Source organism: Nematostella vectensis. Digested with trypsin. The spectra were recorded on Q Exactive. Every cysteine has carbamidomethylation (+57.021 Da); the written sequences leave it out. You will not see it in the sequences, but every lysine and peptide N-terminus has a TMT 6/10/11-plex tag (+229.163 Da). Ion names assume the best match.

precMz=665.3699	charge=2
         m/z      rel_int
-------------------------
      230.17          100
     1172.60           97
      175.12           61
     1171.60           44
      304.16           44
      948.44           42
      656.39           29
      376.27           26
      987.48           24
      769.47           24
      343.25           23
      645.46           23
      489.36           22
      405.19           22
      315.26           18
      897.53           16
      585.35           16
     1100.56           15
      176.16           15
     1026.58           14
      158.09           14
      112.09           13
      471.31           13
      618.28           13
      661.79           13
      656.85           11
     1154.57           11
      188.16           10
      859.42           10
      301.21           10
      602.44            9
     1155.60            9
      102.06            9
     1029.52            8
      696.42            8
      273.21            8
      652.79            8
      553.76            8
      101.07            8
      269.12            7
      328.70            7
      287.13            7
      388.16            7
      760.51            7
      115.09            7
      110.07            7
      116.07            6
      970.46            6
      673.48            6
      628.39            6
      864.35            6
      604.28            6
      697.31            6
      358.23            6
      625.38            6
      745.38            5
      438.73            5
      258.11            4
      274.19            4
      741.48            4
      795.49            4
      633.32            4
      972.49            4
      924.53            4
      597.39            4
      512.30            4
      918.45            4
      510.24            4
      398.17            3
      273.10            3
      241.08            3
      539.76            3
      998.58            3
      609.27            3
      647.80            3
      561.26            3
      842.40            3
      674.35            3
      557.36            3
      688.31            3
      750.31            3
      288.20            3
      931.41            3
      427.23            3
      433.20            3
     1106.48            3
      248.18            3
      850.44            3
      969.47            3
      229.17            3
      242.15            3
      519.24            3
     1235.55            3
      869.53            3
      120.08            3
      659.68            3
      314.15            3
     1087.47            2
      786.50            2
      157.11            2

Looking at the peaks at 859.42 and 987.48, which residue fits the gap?
The spacing of 128.06 matches glutamine (Q), whose residue mass is 128.06.

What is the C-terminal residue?
R = arginine.

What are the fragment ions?
175.12 (y1), 304.16 (y2), 433.20 (y3), 561.26 (y4), 674.35 (y5), 745.38 (y6), 859.42 (y7), 987.48 (y8), 343.25 (b1), 471.31 (b2), 585.35 (b3), 656.39 (b4), 769.47 (b5), 897.53 (b6), 1026.58 (b7), 157.11 (y1-18), 158.09 (y1-17), 287.13 (y2-17), 842.40 (y7-17), 969.47 (y8-18), 970.46 (y8-17), 315.26 (a1), 557.36 (a3), 628.39 (a4), 741.48 (a5), 869.53 (a6), 998.58 (a7), 656.85 (parent-17^2+), 314.15 (internal-QNA), 427.23 (internal-QNAL), 101.07 (Imm-Q), 102.06 (Imm-E), 112.09 (Imm-R-17), 230.17 (tag ion)

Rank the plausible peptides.
IQNALQEER
Match probability: 99%
Alternative assignments: -

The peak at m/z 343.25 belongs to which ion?
The peak at m/z 343.25 comes from b1, that is, the first residue (I), charge 1+.

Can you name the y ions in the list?
y1, y2, y3, y4, y5, y6, y7 and y8.

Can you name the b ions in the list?
b1, b2, b3, b4, b5, b6 and b7.

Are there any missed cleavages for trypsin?
It has none.